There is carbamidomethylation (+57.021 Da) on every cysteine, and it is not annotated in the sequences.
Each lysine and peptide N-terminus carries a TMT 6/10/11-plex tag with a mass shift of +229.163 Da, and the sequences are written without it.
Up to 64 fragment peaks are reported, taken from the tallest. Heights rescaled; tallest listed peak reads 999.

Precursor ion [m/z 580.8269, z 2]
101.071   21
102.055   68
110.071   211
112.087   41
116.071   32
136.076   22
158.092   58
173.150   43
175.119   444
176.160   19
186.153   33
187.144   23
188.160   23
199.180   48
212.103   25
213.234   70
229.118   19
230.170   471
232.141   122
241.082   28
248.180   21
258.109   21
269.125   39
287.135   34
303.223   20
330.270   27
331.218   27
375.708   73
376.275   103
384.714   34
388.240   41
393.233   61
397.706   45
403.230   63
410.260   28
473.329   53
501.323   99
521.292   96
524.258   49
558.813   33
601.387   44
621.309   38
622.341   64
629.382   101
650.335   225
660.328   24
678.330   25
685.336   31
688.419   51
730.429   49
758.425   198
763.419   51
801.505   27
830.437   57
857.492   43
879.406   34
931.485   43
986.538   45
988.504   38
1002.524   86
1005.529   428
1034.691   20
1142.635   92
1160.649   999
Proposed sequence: TGLQEVER 98%
Theoretical neutral mass: 1159.6400 Da
Precursor mass error: -0.6 ppm
Cleavages seen: 7 of 7
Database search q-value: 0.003
Source protein: Rootletin (CROCC, Q5TZA2)
Location: 1266-1273
Residues whose order the peaks leave open: none
Fragment annotation: [(1160.649, "prec"), (230.170, "intact tag"), (175.119, "y1"), (758.425, "b5"), (629.382, "b4"), (501.323, "b3"), (102.055, "immonium E"), (403.230, "y3"), (158.092, "y1-NH3"), (830.437, "y7"), (473.329, "a3"), (730.429, "a5"), (986.538, "b7"), (601.387, "a4"), (857.492, "b6"), (388.240, "b2"), (112.087, "immonium R-NH3"), (287.135, "y2-NH3"), (331.218, "b1"), (660.328, "y5"), (101.071, "immonium Q"), (303.223, "a1")]

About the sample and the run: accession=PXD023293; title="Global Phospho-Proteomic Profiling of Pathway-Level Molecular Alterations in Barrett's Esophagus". Sample species: Homo sapiens. The proteins were cleaved with trypsin. MS/MS acquired on Q Exactive HF-X. Note that fragments of known charge are reported as if singly charged.